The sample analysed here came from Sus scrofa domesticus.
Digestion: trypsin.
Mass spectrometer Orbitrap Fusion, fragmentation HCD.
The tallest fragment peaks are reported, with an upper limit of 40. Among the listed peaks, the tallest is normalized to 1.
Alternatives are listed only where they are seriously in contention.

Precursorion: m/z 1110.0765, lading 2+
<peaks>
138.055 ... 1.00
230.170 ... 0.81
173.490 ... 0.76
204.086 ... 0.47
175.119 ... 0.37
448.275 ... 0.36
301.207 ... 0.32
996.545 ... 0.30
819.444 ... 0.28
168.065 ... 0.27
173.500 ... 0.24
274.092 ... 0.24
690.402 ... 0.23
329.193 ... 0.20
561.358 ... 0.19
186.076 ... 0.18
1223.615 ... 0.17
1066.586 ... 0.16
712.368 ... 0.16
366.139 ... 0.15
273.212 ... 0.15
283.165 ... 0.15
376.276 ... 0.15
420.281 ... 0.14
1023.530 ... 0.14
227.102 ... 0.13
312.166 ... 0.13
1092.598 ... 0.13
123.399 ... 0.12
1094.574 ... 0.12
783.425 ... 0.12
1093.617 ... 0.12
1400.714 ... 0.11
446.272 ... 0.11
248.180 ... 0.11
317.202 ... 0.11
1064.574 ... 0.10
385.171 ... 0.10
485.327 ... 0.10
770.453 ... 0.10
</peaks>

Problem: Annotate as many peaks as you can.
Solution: 230.170 -> cleaved tag | 175.119 -> y1 | 448.275 -> b2 | 301.207 -> b1 | 996.545 -> y10 | 819.444 -> b5 | 690.402 -> b4 | 329.193 -> y3 | 561.358 -> b3 | 1223.615 -> b9 | 273.212 -> a1 | 420.281 -> a2 | 1023.530 -> b7 | 312.166 -> y3-NH3 | 1094.574 -> b8 | 1400.714 -> y14 | 770.453 -> y8

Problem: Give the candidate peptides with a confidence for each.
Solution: (+229.16)-AFLEEFGAEPELAVSAPGR
Confidence: 0.99

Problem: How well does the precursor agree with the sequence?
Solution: Calculated m/z 1110.0809 implies an error of -4.0 ppm.

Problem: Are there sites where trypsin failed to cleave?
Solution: No, none.